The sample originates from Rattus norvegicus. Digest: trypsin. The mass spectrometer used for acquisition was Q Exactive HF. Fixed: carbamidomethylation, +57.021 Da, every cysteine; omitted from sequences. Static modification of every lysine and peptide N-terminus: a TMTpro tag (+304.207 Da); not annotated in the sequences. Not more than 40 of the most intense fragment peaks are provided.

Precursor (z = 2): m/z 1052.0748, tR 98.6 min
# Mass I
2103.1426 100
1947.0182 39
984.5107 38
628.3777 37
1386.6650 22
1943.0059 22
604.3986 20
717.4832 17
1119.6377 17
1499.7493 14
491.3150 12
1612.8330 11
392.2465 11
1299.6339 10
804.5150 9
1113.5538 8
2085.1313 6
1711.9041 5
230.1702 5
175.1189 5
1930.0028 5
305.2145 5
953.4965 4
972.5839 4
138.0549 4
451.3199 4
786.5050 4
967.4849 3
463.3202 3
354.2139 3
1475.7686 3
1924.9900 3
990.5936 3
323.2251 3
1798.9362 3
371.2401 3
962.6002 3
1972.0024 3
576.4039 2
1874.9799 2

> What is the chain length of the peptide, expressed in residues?
17 amino acid residues.

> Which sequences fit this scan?
SVLLSWEPGSDGLSPVR
Confidence in the match: very high

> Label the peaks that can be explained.
175.1189 is y1 | 305.2145 is cleaved tag | 354.2139 is y3-NH3 | 371.2401 is y3 | 392.2465 is b1 | 463.3202 is a2 | 491.3150 is b2 | 576.4039 is a3 | 604.3986 is b3 | 628.3777 is y6 | 717.4832 is b4 | 786.5050 is b5-H2O | 804.5150 is b5 | 962.6002 is a6 | 967.4849 is y10-NH3 | 972.5839 is b6-H2O | 984.5107 is y10 | 990.5936 is b6 | 1113.5538 is y11 | 1119.6377 is b7 | 1299.6339 is y12 | 1386.6650 is y13 | 1475.7686 is b11 | 1499.7493 is y14 | 1612.8330 is y15 | 1711.9041 is y16 | 2103.1426 is precursor

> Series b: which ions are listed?
b1, b2, b3, b4, b5, b6, b7 and b11.

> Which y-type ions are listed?
y1, y3, y6, y10, y11, y12, y13, y14, y15 and y16.

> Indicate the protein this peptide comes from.
Sidekick cell adhesion molecule 2 (Sdk2, A0A0G2K999), residues 1420 to 1436.

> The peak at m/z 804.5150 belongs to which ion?
The ion observed at m/z 804.5150 is b5. It represents the first 5 residues (SVLLS), charge 1+.